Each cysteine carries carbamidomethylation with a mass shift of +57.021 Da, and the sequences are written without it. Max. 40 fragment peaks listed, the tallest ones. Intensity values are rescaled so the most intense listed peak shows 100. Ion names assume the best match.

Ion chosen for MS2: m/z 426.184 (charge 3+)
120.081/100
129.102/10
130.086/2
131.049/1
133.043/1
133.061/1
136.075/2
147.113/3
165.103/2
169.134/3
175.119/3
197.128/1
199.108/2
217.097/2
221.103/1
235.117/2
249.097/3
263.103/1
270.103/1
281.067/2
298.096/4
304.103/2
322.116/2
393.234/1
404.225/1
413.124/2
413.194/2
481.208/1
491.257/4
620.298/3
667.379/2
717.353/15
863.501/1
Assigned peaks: 120.081 -> immonium F; 133.043 -> immonium C(cam); 165.103 -> y3-H2O(2+); 175.119 -> y1; 235.117 -> HP internal; 263.103 -> b2; 270.103 -> CH-CO internal; 298.096 -> CH internal; 404.225 -> y4; 413.124 -> DCH internal; 491.257 -> y5; 620.298 -> y6; 717.353 -> y7
What it could be:
* FDCHPESGATR (very strong)
Explained intensity: 75%; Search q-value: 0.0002; Protein: Maltase-glucoamylase (MGAM, A0A8V0XE23); Residues: 922-932; Taxon: Gallus gallus; Stretches of unproven order: F1-D2, C3-H4, G8-T10

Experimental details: The sample was taken from Gallus gallus. Culture cell pellets washed in PBS, lysed in SDS buffer, SDS-PAGE with in-gel trypsin digestion, C18 stage-tip cleanup; label-free LC-MS/MS on Orbitrap; protein-SIP analysis with Sipros4. Sample conditions: material: enrichment culture cell pellet from caecal digesta; treatment: 13C-labelled myo-inositol, 1 mM; dose: 1 mM; time: 8 hour incubation; medium: anaerobic minimal medium, 39 °C. Proteins were proteolysed with trypsin. Data were collected with HCD fragmentation on Q Exactive HF.